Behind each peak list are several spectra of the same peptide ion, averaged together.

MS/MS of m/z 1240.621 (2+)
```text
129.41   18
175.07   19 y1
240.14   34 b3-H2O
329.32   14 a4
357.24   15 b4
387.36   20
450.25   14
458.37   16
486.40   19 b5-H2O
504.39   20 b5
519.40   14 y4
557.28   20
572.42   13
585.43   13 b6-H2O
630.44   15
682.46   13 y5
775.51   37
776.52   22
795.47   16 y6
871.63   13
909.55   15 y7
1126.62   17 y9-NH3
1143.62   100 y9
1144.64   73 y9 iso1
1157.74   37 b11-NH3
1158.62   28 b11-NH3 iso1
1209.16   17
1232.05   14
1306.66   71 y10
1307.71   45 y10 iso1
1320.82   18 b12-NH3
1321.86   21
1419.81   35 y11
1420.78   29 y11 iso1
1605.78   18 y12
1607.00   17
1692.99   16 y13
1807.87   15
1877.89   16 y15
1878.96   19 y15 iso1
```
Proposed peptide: GTVVFVANSWIYPHNLYSQER
Estimated confidence: 0.99
Other contenders: none close
PTMs: none
Chemical formula: C115H166N30O32
Monoisotopic mass: 2479.2284 Da
Bonds covered: 13 of 20

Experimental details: The origin of the sample is Zea mays. Acquired with HCD fragmentation. The fragment scans are low resolution (about ±0.5 m/z).